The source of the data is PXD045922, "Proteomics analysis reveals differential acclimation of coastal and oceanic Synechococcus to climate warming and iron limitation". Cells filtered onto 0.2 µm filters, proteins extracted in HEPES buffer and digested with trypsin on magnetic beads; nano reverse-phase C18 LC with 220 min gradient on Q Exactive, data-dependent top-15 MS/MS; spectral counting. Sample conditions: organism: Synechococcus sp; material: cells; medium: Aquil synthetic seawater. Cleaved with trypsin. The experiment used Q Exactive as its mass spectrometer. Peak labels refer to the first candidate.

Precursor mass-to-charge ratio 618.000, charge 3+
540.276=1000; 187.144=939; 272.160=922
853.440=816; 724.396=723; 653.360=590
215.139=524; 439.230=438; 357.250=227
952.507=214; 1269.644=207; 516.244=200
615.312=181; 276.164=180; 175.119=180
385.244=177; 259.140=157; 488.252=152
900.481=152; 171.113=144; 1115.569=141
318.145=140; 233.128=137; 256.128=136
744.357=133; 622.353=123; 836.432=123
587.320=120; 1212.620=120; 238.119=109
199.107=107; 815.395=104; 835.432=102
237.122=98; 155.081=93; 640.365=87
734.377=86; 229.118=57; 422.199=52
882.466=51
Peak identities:
y4: 540.28
a2: 187.14
b3: 272.16
y7: 853.44
y6: 724.40
y5: 653.36
b2: 215.14
y3: 439.23
a4: 357.25
y8: 952.51
y11: 1269.64
PTGPY internal: 516.24
PTGPYV internal: 615.31
y2: 276.16
y1: 175.12
b4: 385.24
y2-NH3: 259.14
b9: 900.48
LG internal: 171.11
y9: 1115.57
GPY internal: 318.15
PTG internal: 256.13
b7-H2O: 622.35
y10: 1212.62
PTG-H2O internal: 238.12
PT internal: 199.11
y7-H2O: 835.43
GP internal: 155.08
b7: 640.37
y13++: 734.38
VE internal: 229.12
y3-NH3: 422.20
b9-H2O: 882.47
Best match: TLGLPTGPYVEALTYTR
Assignment confidence: very strong
Formula: C85H134N20O26; Calculated monoisotopic mass: 1850.9778 Da; Matched intensity: 92%; Bond coverage: 14 of 16; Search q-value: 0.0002; Precursor neutral mass: 1850.978 Da; Order not fixed by the main ion series: T1-L2, P5-T6